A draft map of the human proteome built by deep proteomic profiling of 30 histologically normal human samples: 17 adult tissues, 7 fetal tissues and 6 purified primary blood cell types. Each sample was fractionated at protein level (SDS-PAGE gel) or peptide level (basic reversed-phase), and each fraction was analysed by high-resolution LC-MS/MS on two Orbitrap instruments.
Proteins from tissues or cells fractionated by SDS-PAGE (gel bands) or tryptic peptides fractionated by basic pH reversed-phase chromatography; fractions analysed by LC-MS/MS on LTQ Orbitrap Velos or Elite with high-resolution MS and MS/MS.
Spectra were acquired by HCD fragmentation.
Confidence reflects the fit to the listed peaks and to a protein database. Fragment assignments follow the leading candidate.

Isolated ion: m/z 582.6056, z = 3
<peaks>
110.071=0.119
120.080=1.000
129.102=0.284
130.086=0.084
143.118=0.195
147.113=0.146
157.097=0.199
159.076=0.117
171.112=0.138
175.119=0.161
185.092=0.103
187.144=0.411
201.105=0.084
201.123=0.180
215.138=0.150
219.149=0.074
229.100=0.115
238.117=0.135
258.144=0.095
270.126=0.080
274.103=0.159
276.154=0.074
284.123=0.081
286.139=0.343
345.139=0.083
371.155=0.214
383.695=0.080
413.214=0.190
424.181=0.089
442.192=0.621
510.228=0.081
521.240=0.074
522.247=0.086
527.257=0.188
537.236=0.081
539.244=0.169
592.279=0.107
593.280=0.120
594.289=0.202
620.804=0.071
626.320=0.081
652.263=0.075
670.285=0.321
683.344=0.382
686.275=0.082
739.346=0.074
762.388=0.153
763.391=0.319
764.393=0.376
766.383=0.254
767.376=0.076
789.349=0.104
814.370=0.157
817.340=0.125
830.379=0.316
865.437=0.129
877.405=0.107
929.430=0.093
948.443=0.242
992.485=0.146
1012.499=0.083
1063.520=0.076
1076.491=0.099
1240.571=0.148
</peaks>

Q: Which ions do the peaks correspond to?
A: 120.080 [immonium F], 442.192 [b5], 683.344 [y6], 670.285 [b7], 830.379 [y7], 129.102 [y1-H2O], 766.383 [y7-CH4SO], 371.155 [b4], 157.097 [a2], 413.214 [y3], 527.257 [y4], 539.244 [b6], 274.103 [internal SAD], 147.113 [y1], 238.117 [b3-H2O], 110.071 [immonium H], 159.076 [internal SA], 229.100 [internal PM], 185.092 [b2], 258.144 [y2-H2O], 424.181 [b5-H2O], 201.105 [internal PM-CO], 130.086 [y1-NH3], 345.139 [internal SADA], 510.228 [y4-NH3], 626.320 [y5], 284.123 [internal DAP], 276.154 [y2], 521.240 [y14+++]

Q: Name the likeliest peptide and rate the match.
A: PSADAPMFVM(ox)GVNHEK
Confidence: 0.99
Next best: nothing close